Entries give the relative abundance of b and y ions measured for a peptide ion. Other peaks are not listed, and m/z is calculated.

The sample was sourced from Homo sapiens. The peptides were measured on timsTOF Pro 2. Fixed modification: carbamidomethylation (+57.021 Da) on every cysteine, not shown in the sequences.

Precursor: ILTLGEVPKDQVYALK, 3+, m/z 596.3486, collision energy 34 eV
-----
| 227.175 | 999 | <b2>
| 260.197 | 863 | <y2>
| 328.223 | 595 | <b3>
| 331.234 | 599 | <y3>
| 476.297 | 356 | <b9^2>
| 494.297 | 533 | <y4>
| 498.329 | 345 | <b5>
| 531.303 | 620 | <y9^2>
| 580.837 | 481 | <y10^2>
| 593.366 | 228 | <y5>
| 673.869 | 518 | <y12^2>
| 721.424 | 316 | <y6>
| 730.411 | 624 | <y13^2>
| 780.935 | 441 | <y14^2>
| 836.451 | 206 | <y7>
| 837.477 | 349 | <y15^2>
| 964.546 | 415 | <y8>
| 1061.599 | 125 | <y9>
| 1160.667 | 378 | <y10>
| 1346.731 | 154 | <y12>
-----

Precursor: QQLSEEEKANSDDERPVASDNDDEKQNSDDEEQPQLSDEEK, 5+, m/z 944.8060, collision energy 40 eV
-----
| 405.198 | 344 | <y3>
| 473.230 | 999 | <y8^2>
| 520.225 | 270 | <y4>
| 586.283 | 498 | <b5>
| 607.257 | 221 | <y5>
| 715.326 | 333 | <b6>
| 720.341 | 228 | <y6>
| 848.400 | 434 | <y7>
| 881.866 | 505 | <y15^2>
| 945.452 | 621 | <y8>
| 945.895 | 404 | <y16^2>
| 1073.511 | 460 | <y9>
-----

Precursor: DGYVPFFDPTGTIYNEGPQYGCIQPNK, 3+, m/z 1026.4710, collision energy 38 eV
-----
| 336.119 | 598 | <b3>
| 358.208 | 460 | <y3>
| 435.187 | 624 | <b4>
| 631.303 | 516 | <y11^2>
| 679.309 | 999 | <b6>
| 826.377 | 245 | <b7>
| 941.444 | 334 | <y16^2>
| 1126.518 | 48 | <y20^2>
| 1139.504 | 375 | <b10>
| 1322.113 | 353 | <y23^2>
-----

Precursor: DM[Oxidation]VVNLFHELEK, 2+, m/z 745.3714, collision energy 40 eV
-----
| 263.070 | 644 | <b2>
| 276.155 | 952 | <y2>
| 362.138 | 808 | <b3>
| 389.239 | 369 | <y3>
| 461.206 | 425 | <b4>
| 518.282 | 229 | <y4>
| 575.249 | 308 | <b5>
| 655.341 | 635 | <y5>
| 688.333 | 331 | <b6>
| 802.409 | 453 | <y6>
| 915.493 | 369 | <y7>
| 972.461 | 383 | <b8>
| 1029.536 | 999 | <y8>
| 1101.503 | 668 | <b9>
| 1128.605 | 518 | <y9>
| 1227.673 | 490 | <y10>
| 1343.630 | 336 | <b11>
-----

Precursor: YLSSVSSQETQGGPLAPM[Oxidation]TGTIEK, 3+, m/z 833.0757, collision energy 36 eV
-----
| 276.155 | 19 | <y2>
| 277.155 | 75 | <b2>
| 364.187 | 64 | <b3>
| 389.239 | 60 | <y3>
| 398.199 | 16 | <y7^2>
| 446.726 | 218 | <y8^2>
| 451.219 | 66 | <b4>
| 482.244 | 105 | <y9^2>
| 490.287 | 31 | <y4>
| 538.786 | 16 | <y10^2>
| 547.309 | 49 | <y5>
| 550.287 | 103 | <b5>
| 587.313 | 258 | <y11^2>
| 615.824 | 84 | <y12^2>
| 637.319 | 111 | <b6>
| 644.334 | 77 | <y13^2>
| 648.356 | 93 | <y6>
| 708.364 | 81 | <y14^2>
| 724.351 | 63 | <b7>
| 758.887 | 96 | <y15^2>
| 795.392 | 75 | <y7>
| 823.409 | 75 | <y16^2>
| 852.410 | 92 | <b8>
| 887.438 | 44 | <y17^2>
| 892.444 | 999 | <y8>
| 930.954 | 63 | <y18^2>
| 963.482 | 224 | <y9>
| 974.470 | 83 | <y19^2>
| 981.452 | 56 | <b9>
| 1024.004 | 32 | <y20^2>
| 1067.520 | 24 | <y21^2>
| 1076.566 | 52 | <y10>
| 1082.500 | 34 | <b10>
| 1111.036 | 47 | <y22^2>
| 1167.578 | 10 | <y23^2>
| 1173.618 | 75 | <y11>
| 1210.559 | 31 | <b11>
| 1230.640 | 34 | <y12>
| 1267.580 | 35 | <b12>
| 1287.661 | 64 | <y13>
| 1324.602 | 109 | <b13>
| 1415.720 | 6 | <y14>
| 1421.654 | 10 | <b14>
| 1516.768 | 28 | <y15>
| 1534.738 | 29 | <b15>
| 1605.776 | 22 | <b16>
| 1645.810 | 15 | <y16>
-----

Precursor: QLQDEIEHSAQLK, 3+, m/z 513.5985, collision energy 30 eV
-----
| 242.150 | 735 | <b2>
| 260.197 | 999 | <y2>
| 463.259 | 512 | <y8^2>
| 546.325 | 619 | <y5>
| 585.293 | 963 | <y10^2>
| 649.323 | 683 | <y11^2>
| 683.383 | 388 | <y6>
| 812.426 | 727 | <y7>
-----

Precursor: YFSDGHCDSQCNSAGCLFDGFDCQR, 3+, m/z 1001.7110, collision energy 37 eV
-----
| 463.208 | 777 | <y3>
| 578.235 | 788 | <y4>
| 579.256 | 666 | <y9^2>
| 659.271 | 649 | <y10^2>
| 679.232 | 999 | <b11^2>
| 687.782 | 699 | <y11^2>
| 725.304 | 505 | <y5>
| 779.770 | 766 | <b13^2>
| 782.325 | 605 | <y6>
| 897.352 | 777 | <y7>
| 967.883 | 788 | <y16^2>
| 980.356 | 633 | <b17^2>
| 982.336 | 239 | <b8>
| 1044.420 | 633 | <y8>
| 1053.891 | 394 | <b18^2>
| 1111.404 | 794 | <b19^2>
| 1157.504 | 316 | <y9>
| 1445.594 | 339 | <y12>
-----

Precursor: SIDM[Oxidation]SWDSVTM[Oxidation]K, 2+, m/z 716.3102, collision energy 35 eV
-----
| 294.148 | 874 | <y2>
| 316.150 | 468 | <b3>
| 395.196 | 610 | <y3>
| 463.186 | 460 | <b4>
| 494.264 | 648 | <y4>
| 550.218 | 376 | <b5>
| 581.296 | 301 | <y5>
| 696.323 | 706 | <y6>
| 851.324 | 456 | <b7>
| 882.403 | 456 | <y7>
| 938.356 | 389 | <b8>
| 969.435 | 669 | <y8>
| 1037.424 | 481 | <b9>
| 1116.470 | 999 | <y9>
| 1138.472 | 435 | <b10>
| 1231.497 | 481 | <y10>
-----